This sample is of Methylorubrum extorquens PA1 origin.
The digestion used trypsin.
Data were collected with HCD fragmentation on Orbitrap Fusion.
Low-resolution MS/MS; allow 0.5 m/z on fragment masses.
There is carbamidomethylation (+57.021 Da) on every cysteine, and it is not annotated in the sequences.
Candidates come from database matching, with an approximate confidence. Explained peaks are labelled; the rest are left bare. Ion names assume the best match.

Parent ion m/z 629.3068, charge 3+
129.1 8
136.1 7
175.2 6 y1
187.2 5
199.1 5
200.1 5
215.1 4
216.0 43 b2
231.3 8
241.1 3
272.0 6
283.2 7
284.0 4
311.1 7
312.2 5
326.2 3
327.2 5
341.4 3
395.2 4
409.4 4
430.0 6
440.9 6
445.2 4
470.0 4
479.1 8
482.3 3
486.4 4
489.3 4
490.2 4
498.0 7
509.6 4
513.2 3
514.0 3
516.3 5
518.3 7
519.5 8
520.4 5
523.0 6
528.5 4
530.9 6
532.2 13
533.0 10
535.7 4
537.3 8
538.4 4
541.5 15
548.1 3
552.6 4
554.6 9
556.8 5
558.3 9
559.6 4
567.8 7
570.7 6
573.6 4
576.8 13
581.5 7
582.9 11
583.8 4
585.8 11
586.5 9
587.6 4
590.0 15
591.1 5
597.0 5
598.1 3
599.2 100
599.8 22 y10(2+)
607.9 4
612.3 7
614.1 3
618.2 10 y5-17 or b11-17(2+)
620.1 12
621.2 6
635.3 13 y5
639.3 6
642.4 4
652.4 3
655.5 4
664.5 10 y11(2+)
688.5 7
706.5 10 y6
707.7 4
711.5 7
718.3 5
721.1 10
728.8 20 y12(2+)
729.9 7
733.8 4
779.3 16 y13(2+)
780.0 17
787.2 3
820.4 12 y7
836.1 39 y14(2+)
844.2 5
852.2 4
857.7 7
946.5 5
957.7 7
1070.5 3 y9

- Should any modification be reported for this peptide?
  No, none.

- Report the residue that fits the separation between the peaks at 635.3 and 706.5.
  Spacing 71.2 -> alanine (A), residue mass 71.0.

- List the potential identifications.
  TNITEEQLHNAPEFSR (confidence 0.99)